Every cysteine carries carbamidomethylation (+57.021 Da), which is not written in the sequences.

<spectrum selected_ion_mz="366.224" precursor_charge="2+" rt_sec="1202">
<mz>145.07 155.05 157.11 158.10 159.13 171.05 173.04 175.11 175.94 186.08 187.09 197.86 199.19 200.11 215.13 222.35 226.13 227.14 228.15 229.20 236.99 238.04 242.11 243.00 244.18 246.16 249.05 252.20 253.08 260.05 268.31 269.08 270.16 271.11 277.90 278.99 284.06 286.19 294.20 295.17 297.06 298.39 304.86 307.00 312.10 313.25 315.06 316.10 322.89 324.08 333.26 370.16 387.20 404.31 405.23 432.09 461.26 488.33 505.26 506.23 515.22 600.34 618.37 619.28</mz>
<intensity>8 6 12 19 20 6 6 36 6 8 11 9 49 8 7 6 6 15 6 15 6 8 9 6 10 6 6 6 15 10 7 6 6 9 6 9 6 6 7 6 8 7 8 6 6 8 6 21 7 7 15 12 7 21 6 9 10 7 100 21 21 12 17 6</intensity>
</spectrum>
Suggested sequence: LLTASAR - 99%
Calculated monoisotopic mass: 730.4337 Da; Intensity explained: 45%; Backbone bonds with an ion: 6 of 6; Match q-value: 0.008; Order not fixed by the main ion series: none
What each peak is:
157.11: y1-18
158.10: y1-17
175.11: y1
199.19: a2
227.14: b2
246.16: y2
333.26: y3
387.20: y4-17
404.31: y4
405.23: y4 13C
505.26: y5
506.23: y5 13C
600.34: y6-18
618.37: y6
619.28: y6 13C

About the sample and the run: Sample origin: Homo sapiens. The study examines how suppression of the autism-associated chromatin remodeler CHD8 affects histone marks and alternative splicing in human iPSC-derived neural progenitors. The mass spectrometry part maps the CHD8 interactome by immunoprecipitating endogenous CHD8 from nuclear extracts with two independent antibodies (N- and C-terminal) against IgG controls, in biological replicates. Sample details: strain: iPSC-derived neural progenitor line GM8330-8; material: nuclear fraction; treatment: CHD8 immunoprecipitation (antibody NB100-60418, C-terminal); extract: co-immunoprecipitate, in-gel trypsin digest. The proteins underwent trypsin digestion. The fragmentation method was HCD, and the measurements were made on Orbitrap Fusion. Fragment m/z values are accurate only to about 0.5.